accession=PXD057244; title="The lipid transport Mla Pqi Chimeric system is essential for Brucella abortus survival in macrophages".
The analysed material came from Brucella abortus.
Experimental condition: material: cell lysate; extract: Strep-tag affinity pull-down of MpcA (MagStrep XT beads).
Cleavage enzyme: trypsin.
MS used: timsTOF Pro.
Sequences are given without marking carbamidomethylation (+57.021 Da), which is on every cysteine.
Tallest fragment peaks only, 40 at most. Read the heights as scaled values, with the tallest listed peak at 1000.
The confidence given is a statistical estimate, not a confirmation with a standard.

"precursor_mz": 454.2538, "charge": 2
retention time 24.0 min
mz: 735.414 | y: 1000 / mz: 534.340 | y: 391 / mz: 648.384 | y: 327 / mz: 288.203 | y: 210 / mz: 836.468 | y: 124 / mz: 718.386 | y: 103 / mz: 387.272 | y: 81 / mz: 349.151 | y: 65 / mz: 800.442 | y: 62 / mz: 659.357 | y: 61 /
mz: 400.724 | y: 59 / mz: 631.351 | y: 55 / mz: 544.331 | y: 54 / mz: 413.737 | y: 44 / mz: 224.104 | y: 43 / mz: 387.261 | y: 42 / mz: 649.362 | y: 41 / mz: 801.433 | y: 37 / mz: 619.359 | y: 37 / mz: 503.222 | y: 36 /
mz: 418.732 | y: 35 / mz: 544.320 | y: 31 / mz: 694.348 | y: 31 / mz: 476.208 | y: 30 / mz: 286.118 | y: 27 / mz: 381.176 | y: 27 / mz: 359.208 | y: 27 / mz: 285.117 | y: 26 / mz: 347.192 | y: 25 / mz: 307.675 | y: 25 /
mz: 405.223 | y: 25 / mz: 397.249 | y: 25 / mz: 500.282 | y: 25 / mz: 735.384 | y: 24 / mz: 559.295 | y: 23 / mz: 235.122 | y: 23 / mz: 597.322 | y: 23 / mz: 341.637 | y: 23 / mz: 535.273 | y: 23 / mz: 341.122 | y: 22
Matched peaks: y2 = 288.203, y3 = 387.272, y4 = 534.340, y5 = 648.384, y6 = 735.414, y7 = 836.468, y7 2+ = 418.732, y5-NH3 = 631.351, y6-NH3 = 718.386, y6-H2O 2+ = 359.208, b5-H2O = 503.222, SNF internal = 349.151
Candidate peptides:
1. ATSNFVLR: 0.99
Mods: none; Explained intensity: 72%; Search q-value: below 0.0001; Protein: Lipoprotein (BruAb1_1786, Q57B81); Protein positions: 129-136; Observed mass: 906.493 Da; Stretches of unproven order: L7-R8